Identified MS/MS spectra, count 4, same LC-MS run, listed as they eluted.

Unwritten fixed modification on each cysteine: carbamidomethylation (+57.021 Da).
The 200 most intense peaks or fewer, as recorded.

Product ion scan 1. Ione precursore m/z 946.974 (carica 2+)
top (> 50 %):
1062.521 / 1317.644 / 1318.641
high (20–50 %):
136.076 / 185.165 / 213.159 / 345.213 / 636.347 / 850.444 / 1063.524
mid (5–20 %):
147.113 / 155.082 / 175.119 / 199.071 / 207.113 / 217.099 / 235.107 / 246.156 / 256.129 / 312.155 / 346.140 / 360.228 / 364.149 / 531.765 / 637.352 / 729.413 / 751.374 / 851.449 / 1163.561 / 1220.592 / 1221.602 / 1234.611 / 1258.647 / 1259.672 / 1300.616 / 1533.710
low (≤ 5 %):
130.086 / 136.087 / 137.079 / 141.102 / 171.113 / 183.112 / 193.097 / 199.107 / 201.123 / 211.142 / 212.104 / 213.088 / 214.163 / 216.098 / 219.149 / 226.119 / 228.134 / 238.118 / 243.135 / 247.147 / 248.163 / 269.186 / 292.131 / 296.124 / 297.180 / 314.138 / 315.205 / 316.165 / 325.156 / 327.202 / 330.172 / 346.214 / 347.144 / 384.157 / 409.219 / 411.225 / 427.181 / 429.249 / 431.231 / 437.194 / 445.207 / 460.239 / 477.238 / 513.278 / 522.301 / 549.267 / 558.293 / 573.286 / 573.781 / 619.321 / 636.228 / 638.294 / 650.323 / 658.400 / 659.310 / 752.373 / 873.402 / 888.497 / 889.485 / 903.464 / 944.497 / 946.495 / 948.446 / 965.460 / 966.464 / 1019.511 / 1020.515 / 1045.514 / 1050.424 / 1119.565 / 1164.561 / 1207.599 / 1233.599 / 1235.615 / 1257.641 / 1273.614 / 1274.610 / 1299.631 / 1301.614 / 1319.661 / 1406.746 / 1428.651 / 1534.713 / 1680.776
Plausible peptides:
* LVFSEPGTPDVDNLYAR | 99%
Measured neutral mass: 1891.933 Da
Interpreted peaks: y1 175.119, y2 246.156, y3 409.219, y4 522.301, y5 636.347, y6 751.374, y7 850.444, y8 965.460, y9 1062.521, y9^2 531.765, y10 1163.561, y11 1220.592, y12 1317.644, y14 1533.710, y15 1680.776, b2 213.159, b3 360.228, y5-17 619.321, y10-18^2 573.286, y12-18 1299.631, y12-17 1300.616, y12-18^2 650.323, b4-18 429.249, b5-18 558.293, a2 185.165, internal PG 155.082, internal TP-28 171.113, internal TP 199.107, internal FS-28 207.113, internal PD 213.088, internal FS-18 217.099, internal NL 228.134, internal FS 235.107, internal PGT-18 238.118, internal PGT 256.129, internal PDV 312.155, internal FSE-18 346.140, internal FSE 364.149, internal PDVD 427.181, imm. Y 136.076, imm. Y isotope 137.079, b2 isotope 214.163, internal FSE-18 isotope 347.144, y5 isotope 637.352, y6 isotope 752.373, y7 isotope 851.449, y8 isotope 966.464, y9 isotope 1063.524, y10 isotope 1164.561, y11 isotope 1221.602, y12-17 isotope 1301.614, y12 isotope 1318.641, y14 isotope 1534.713

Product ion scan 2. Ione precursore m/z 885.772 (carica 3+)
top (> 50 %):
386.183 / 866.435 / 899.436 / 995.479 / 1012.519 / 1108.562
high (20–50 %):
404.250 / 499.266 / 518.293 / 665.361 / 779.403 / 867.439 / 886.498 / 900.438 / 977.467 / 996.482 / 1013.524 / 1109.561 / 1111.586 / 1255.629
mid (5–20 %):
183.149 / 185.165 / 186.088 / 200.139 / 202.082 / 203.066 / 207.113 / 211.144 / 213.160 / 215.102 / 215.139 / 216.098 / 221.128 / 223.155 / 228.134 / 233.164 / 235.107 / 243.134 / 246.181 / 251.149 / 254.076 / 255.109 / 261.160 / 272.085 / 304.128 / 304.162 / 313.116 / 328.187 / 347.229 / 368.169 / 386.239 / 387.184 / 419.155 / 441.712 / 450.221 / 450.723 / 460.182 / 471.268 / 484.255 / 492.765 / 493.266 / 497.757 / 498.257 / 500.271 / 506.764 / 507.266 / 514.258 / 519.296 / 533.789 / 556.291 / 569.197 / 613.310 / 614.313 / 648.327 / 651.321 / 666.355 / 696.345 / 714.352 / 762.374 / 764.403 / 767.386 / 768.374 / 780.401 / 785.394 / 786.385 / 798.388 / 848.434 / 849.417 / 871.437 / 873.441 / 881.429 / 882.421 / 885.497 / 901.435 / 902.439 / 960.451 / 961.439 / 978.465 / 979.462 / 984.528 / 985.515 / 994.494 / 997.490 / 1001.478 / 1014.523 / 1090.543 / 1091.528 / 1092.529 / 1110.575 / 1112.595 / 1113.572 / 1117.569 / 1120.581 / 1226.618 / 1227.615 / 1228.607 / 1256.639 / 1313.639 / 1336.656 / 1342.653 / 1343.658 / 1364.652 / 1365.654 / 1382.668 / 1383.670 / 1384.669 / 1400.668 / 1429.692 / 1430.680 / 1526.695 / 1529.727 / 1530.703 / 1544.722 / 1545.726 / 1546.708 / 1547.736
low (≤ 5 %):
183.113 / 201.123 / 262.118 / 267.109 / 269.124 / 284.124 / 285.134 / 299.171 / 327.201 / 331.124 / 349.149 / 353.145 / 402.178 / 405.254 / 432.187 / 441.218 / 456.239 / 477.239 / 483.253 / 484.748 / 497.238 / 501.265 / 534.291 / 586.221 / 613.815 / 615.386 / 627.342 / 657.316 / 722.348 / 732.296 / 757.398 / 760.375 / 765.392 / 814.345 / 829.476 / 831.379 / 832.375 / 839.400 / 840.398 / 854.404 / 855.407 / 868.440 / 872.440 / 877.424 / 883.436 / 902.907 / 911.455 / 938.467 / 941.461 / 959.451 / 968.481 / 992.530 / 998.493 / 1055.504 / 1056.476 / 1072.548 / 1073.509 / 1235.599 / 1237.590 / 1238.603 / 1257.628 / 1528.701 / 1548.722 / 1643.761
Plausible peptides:
* TFHIGGTANLVDSSFIESNFNGTVK | 99%
Measured neutral mass: 2654.294 Da
Interpreted peaks: y2 246.181, y3 347.229, y4 404.250, y5 518.293, y6 665.361, y7 779.403, y8 866.435, y9 995.479, y10 1108.562, y11 1255.629, y12 1342.653, y13 1429.692, y14 1544.722, b3 386.183, b4 499.266, b5 556.291, b6 613.310, b7 714.352, b8 785.394, b9 899.436, b9^2 450.221, b10 1012.519, b10^2 506.764, b11 1111.586, b12 1226.618, b13 1313.639, b14 1400.668, b15 1547.736, y4-18 386.239, y5-17 501.265, y7-17 762.374, y8-17 849.417, y9-18 977.467, y10-18 1090.543, y10-17 1091.528, y11-17 1238.603, b3-18 368.169, b7-18 696.345, b8-18 767.386, b9-18 881.429, b9-18^2 441.218, b9-17^2 441.712, b10-18^2 497.757, b14-18 1382.668, b15-18 1529.727, a2 221.128, a4 471.268, a8 757.398, a9 871.437, a10 984.528, internal TV-18 183.113, internal LV-28 185.165, internal AN 186.088, internal NL-28 200.139, internal TV 201.123, internal SN 202.082, internal DS 203.066, internal SF-28 207.113, internal LV 213.160, internal VD 215.102, internal IE-28 215.139, internal GGT 216.098, internal HI-28 223.155, internal NL 228.134, internal FI-28 233.164, internal SF 235.107, internal IE 243.134, internal HI 251.149, internal FI 261.160, internal NF 262.118, internal FH 285.134, internal ANL 299.171, internal ESN-18 313.116, internal NLV 327.201, internal LVD 328.187, internal ESN 331.124, internal SNF 349.149, b3 isotope 387.184, y4 isotope 405.254, b9^2 isotope 450.723, b4 isotope 500.271, b10^2 isotope 507.266, y5 isotope 519.296, b6 isotope 614.313, y7 isotope 780.401, y8 isotope 867.439, y8 2nd isotope 868.440, a9 isotope 872.440, b9 isotope 900.438, b9 2nd isotope 901.435, b9 3rd isotope 902.439, y9-18 isotope 978.465, y9-18 2nd isotope 979.462, y9 isotope 996.482, y9 2nd isotope 997.490, y9 3rd isotope 998.493, b10 isotope 1013.524, b10 2nd isotope 1014.523, y10-17 isotope 1092.529, y10 isotope 1109.561, b11 isotope 1112.595, b12 isotope 1227.615, y11 isotope 1256.639, y12 isotope 1343.658, b14-18 isotope 1383.670, b14-18 2nd isotope 1384.669, y14 isotope 1545.726

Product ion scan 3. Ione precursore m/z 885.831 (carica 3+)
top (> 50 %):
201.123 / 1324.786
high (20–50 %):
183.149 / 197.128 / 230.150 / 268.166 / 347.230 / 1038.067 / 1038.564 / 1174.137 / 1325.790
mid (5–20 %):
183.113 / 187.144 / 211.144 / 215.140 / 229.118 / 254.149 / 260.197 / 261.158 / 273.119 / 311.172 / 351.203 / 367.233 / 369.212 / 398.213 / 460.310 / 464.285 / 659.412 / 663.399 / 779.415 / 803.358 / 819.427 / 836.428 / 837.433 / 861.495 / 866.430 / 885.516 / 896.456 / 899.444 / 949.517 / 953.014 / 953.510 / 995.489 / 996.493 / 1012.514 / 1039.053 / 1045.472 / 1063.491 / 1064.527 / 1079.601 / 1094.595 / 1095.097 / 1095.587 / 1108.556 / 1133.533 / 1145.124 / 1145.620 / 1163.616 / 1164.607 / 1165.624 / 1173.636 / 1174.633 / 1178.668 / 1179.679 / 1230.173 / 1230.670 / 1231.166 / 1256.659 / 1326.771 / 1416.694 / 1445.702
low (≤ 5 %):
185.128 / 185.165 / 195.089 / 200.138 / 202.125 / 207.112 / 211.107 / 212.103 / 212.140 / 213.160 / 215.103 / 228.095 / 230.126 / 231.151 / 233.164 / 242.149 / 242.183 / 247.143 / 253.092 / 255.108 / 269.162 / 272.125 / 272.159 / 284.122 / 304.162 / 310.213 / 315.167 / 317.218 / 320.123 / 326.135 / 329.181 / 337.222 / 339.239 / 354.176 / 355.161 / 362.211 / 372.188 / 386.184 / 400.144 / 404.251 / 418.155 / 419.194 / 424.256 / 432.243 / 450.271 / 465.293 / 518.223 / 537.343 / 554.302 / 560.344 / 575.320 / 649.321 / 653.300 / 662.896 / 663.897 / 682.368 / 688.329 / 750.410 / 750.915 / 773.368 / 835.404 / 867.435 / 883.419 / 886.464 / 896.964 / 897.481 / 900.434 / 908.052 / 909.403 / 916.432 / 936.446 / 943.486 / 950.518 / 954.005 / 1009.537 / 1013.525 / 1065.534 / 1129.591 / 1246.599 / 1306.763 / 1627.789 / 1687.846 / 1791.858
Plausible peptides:
* VPLGTIGIIYESRPNVTADAGALSLK | 99%
Measured neutral mass: 2654.471 Da
Interpreted peaks: y2 260.197, y3 347.230, y4 460.310, y7 659.412, y13 1256.659, y15^2 750.410, y17^2 896.456, y18^2 953.014, y19^2 1009.537, y20^2 1038.067, y21^2 1094.595, y22^2 1145.124, y23^2 1173.636, y24^2 1230.173, b2 197.128, b3 310.213, b4 367.233, b5-18 450.271, b17-17^2 897.481, a4 339.239, y15^2 isotope 750.915, y17^2 isotope 896.964, y18^2 isotope 953.510, y18^2 2nd isotope 954.005, y20^2 isotope 1038.564, y21^2 isotope 1095.097, y22^2 isotope 1145.620, y23^2 isotope 1174.137, y23^2 2nd isotope 1174.633, y24^2 isotope 1230.670, y24^2 2nd isotope 1231.166
Probable second peptide in the scan: TFHIGGTANLVDSSFIESNFNGTVK, 3+, precursor 885.77. Ions: b3 386.184, y4 404.251, y8 866.430, b10 1012.514, y10 1108.556

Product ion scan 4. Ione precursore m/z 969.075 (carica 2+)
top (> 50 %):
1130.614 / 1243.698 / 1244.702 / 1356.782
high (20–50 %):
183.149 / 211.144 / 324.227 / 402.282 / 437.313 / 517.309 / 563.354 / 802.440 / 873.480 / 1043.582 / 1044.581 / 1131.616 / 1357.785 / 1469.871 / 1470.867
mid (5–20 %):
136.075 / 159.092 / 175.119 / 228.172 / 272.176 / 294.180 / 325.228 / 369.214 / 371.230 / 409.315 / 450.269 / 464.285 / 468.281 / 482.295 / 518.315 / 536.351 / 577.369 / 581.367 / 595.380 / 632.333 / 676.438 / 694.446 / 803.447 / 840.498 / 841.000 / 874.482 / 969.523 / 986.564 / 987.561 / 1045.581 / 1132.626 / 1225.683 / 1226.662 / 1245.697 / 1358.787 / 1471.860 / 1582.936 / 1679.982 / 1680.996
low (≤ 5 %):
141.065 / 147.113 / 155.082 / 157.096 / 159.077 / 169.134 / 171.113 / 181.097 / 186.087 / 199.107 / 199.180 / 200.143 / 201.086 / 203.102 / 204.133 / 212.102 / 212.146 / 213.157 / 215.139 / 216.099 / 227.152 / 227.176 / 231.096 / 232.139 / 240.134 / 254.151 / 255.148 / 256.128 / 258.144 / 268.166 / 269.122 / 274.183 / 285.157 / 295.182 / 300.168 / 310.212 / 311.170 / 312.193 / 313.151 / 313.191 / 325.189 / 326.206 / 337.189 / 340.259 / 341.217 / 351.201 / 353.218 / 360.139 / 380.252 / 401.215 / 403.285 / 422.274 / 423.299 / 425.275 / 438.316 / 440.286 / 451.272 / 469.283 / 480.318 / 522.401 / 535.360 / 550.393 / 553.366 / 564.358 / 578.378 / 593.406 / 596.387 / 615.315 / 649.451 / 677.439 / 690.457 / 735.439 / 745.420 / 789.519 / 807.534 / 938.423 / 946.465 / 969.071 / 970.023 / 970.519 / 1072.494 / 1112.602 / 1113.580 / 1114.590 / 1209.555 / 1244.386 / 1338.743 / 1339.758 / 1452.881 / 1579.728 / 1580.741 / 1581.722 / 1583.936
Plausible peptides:
* VGTPILILSGLAGIDDKVR | 99%
Measured neutral mass: 1936.135 Da
Interpreted peaks: y1 175.119, y2 274.183, y3 402.282, y4 517.309, y5 632.333, y6 745.420, y7 802.440, y8 873.480, y9 986.564, y10 1043.582, y11 1130.614, y12 1243.698, y13 1356.782, y14 1469.871, y14^2 735.439, y15 1582.936, y16 1679.982, y16^2 840.498, b2 157.096, b3 258.144, b5 468.281, b6 581.367, b7 694.446, b8 807.534, y5-17 615.315, y11-18 1112.602, y11-17 1113.580, y12-18 1225.683, y12-17 1226.662, y13-17 1339.758, b3-18 240.134, b4-18 337.189, b5-18 450.269, b6-18 563.354, b7-18 676.438, b8-18 789.519, a5 440.286, a6 553.366, p^2 969.071, internal GT-18 141.065, internal GT 159.077, internal GL 171.113, internal TP-18 181.097, internal PI-28 183.149, internal TP 199.107, internal IL-28 199.180, internal PI 211.144, internal IL 227.176, internal KV 228.172, internal GTP 256.128, internal TPI-18 294.180, internal TPI 312.193, internal PIL 324.227, internal ILI 340.259, internal GTPI 369.214, internal ILSG 371.230, internal TPIL 425.275, internal PILI 437.313, internal PILIL 550.393, internal PI isotope 212.146, internal TPI-18 isotope 295.182, internal PIL isotope 325.228, y3 isotope 403.285, internal PILI isotope 438.316, b5-18 isotope 451.272, b5 isotope 469.283, y4 isotope 518.315, b6-18 isotope 564.358, b7-18 isotope 677.439, y7 isotope 803.447, y16^2 isotope 841.000, y8 isotope 874.482, y9 isotope 987.561, y10 isotope 1044.581, y10 2nd isotope 1045.581, y11-17 isotope 1114.590, y11 isotope 1131.616, y11 2nd isotope 1132.626, y12 isotope 1244.702, y12 2nd isotope 1245.697, y13 isotope 1357.785, y13 2nd isotope 1358.787, y14 isotope 1470.867, y14 2nd isotope 1471.860, y15 isotope 1583.936, y16 isotope 1680.996

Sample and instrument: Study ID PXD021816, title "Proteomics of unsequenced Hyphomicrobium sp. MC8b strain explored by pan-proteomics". The biological source of the sample is Hyphomicrobium sp. MC8b. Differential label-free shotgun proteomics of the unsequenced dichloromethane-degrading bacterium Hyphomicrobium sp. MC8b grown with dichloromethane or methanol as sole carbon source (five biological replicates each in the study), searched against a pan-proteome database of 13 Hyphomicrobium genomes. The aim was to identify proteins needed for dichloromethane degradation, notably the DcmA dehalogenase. Conditions of this sample: strain: MC8b; material: cells; medium: mineral minimal medium; time: exponential phase; genome: PRJEB40967. Cleavage enzyme: trypsin. Analysis was carried out on Q Exactive HF.